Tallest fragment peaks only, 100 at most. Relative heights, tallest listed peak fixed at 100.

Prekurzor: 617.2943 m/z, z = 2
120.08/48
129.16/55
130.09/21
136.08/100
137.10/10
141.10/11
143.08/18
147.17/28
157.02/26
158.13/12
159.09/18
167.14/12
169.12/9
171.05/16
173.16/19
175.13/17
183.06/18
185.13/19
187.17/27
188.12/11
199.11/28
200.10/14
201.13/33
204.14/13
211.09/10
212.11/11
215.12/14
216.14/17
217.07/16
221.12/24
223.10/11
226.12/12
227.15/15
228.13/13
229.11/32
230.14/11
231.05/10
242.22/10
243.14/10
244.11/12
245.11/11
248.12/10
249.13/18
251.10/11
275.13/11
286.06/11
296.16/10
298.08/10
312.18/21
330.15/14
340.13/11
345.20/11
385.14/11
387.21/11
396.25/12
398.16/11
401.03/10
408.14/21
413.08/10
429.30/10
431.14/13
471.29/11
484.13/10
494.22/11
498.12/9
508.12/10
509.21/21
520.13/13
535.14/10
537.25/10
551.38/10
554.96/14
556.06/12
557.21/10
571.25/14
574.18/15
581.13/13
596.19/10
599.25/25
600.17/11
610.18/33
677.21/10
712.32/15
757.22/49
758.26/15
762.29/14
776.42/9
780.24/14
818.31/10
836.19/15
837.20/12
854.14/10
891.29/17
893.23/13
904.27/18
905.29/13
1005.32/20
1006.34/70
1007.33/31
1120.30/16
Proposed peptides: {"LDTFFTTC[+57.0215]TK": "firm, 99%"}
Modified residues: carbamidomethylation on C8; Formula: C55H84N12O18S; Intensity explained: 27%; Bonds covered: 9 of 9; Protein's organism: Plasmodium berghei; Order not fixed by the main ion series: none
Identified fragments:
  120.08 imm F
  129.16 y(1)-H2O
  147.17 y(1)
  201.13 a(2)
  211.09 b(2)-H2O
  229.11 b(2)
  248.12 y(2)
  312.18 b(3)-H2O
  330.15 b(3)
  408.14 y(3)
  509.21 y(4)
  610.18 y(5)
  757.22 y(6)
  758.26 y(6) M+1
  904.27 y(7)
  905.29 y(7) M+1
  1005.32 y(8)
  1120.30 y(9)

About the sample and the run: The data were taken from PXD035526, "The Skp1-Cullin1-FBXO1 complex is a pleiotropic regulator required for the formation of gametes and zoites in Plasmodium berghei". This one is from Plasmodium berghei anka. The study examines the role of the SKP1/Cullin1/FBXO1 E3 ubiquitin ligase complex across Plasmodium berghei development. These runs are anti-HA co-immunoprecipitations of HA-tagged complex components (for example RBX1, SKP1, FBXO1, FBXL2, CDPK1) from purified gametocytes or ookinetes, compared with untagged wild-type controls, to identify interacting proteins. Sample conditions: strain: ANKA; extract: anti-HA co-immunoprecipitation. Fragment masses are of low resolution, good to about 0.5 m/z.